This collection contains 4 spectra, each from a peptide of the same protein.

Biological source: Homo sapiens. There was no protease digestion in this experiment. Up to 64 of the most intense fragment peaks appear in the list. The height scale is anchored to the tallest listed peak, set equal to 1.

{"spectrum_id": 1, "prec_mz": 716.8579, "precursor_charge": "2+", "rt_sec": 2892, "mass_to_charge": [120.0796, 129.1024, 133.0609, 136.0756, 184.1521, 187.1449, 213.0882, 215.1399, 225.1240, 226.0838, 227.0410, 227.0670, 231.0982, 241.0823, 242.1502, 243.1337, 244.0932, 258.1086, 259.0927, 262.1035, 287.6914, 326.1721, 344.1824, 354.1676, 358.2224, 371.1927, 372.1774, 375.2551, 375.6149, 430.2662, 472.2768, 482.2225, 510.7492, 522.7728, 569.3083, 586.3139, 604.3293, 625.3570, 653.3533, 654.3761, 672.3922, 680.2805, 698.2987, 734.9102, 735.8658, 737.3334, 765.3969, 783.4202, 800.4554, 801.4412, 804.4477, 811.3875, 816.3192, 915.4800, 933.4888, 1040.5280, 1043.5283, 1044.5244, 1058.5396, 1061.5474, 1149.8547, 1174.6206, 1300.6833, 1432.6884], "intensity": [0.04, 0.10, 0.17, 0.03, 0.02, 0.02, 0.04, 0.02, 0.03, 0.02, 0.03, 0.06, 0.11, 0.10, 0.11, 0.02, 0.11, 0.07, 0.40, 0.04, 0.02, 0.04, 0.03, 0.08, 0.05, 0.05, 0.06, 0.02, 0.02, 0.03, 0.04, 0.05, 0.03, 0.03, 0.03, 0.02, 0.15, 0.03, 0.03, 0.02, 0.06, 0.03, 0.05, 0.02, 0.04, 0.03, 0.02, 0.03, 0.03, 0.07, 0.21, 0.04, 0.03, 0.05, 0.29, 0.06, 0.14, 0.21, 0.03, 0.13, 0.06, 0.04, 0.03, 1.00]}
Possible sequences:
1. EEIQESLKTLEN, 0.99
Fragment annotation:
133.0609	y(1)+
187.1449	internal-TL-CO
215.1399	internal-TL
225.1240	internal-EI-H2O
231.0982	a(2)+
241.0823	b(2)-H2O+
242.1502	internal-IQ
243.1337	internal-EI
244.0932	y(2)-H2O+
258.1086	internal-QE
259.0927	b(2)+
262.1035	y(2)+
344.1824	a(3)+
354.1676	b(3)-H2O+
371.1927	internal-EIQ
372.1774	b(3)+
430.2662	internal-SLKT
472.2768	internal-KTLE
482.2225	b(4)-H2O+
586.3139	b(10)++
604.3293	y(5)+
698.2987	b(6)-H2O+
804.4477	y(7)+
811.3875	b(7)-H2O+
915.4800	y(8)-H2O+
933.4888	y(8)+
1040.5280	b(9)-H2O+
1043.5283	y(9)-H2O+
1044.5244	y(9)-NH3+
1058.5396	b(9)+
1061.5474	y(9)+

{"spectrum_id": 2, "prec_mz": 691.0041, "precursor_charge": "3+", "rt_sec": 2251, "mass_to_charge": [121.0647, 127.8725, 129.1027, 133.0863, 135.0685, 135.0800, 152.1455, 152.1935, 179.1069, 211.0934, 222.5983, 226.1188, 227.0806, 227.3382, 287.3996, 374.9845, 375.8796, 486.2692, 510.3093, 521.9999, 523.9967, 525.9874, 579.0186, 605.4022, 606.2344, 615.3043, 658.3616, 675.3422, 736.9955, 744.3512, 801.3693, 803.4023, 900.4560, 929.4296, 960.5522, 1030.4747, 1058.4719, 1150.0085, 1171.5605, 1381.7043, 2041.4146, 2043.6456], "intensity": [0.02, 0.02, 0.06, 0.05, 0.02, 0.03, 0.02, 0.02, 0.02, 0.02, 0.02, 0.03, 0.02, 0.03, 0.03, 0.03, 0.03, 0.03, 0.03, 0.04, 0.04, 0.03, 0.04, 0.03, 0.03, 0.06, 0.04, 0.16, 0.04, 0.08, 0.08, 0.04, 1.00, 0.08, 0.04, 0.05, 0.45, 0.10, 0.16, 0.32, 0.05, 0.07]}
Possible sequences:
1. RSLEEEGQELPQSADVQR, 0.99
Fragment annotation:
226.1188	internal-PQ
486.2692	b(4)+
615.3043	b(5)+
675.3422	y(6)+
744.3512	b(6)+
801.3693	b(7)+
803.4023	y(7)+
900.4560	y(8)+
929.4296	b(8)+
1030.4747	a(9)+
1058.4719	b(9)+
1171.5605	b(10)+

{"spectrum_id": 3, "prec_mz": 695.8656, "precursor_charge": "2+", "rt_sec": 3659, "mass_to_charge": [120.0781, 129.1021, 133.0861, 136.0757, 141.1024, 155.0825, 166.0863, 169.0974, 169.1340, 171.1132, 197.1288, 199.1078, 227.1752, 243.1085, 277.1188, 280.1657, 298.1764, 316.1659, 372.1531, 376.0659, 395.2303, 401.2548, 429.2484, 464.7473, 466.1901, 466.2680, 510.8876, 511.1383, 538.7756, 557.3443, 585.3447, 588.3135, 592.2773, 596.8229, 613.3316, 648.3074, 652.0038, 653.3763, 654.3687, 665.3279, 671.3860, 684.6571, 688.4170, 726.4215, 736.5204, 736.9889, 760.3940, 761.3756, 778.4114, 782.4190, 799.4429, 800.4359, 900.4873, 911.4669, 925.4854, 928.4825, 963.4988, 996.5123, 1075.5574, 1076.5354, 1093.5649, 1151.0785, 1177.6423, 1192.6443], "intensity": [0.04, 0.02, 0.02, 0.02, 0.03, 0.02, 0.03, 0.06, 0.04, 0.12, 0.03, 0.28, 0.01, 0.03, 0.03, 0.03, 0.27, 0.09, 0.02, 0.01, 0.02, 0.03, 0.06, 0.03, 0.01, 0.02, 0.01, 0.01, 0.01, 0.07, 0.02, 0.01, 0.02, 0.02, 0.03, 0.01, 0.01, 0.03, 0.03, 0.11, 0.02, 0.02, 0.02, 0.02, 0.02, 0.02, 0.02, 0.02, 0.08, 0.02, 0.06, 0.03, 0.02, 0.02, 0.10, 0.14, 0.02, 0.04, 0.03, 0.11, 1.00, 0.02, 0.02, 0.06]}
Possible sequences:
1. TPVPAFLKNQEF, 0.99
Fragment annotation:
141.1024	internal-PA-CO
166.0863	y(1)+
169.0974	internal-PA
169.1340	internal-PV-CO
171.1132	a(2)+
197.1288	internal-PV
199.1078	b(2)+
243.1085	internal-NQ
277.1188	y(2)-H2O+
280.1657	b(3)-H2O+
298.1764	b(3)+
316.1659	internal-PAF
372.1531	internal-NQE
395.2303	b(4)+
429.2484	internal-PAFL
466.2680	b(5)+
538.7756	y(9)-NH3++
557.3443	internal-PAFLK
585.3447	a(6)+
588.3135	y(10)-NH3++
596.8229	y(10)++
613.3316	b(6)+
648.3074	y(5)-NH3+
665.3279	y(5)+
671.3860	internal-PAFLKN
726.4215	b(7)+
760.3940	y(6)-H2O+
761.3756	y(6)-NH3+
778.4114	y(6)+
925.4854	y(7)+
996.5123	y(8)+
1075.5574	y(9)-H2O+
1076.5354	y(9)-NH3+
1093.5649	y(9)+
1192.6443	y(10)+

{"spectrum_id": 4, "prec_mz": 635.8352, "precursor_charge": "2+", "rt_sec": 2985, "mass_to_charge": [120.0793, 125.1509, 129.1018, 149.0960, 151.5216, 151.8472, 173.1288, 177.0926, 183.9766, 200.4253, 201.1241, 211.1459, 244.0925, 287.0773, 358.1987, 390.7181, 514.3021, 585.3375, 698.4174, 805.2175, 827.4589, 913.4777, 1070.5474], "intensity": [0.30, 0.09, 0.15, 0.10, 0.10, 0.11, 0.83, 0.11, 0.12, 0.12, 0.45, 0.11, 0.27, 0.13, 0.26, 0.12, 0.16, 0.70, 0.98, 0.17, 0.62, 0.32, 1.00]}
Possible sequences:
1. SLDQEIARPLE, 0.99
Fragment annotation:
173.1288	a(2)+
201.1241	b(2)+
211.1459	internal-PL
244.0925	internal-DQ
358.1987	y(3)+
514.3021	y(4)+
585.3375	y(5)+
698.4174	y(6)+
827.4589	y(7)+
913.4777	b(8)+
1070.5474	y(9)+

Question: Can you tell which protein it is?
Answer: Nestin (NES, P48681).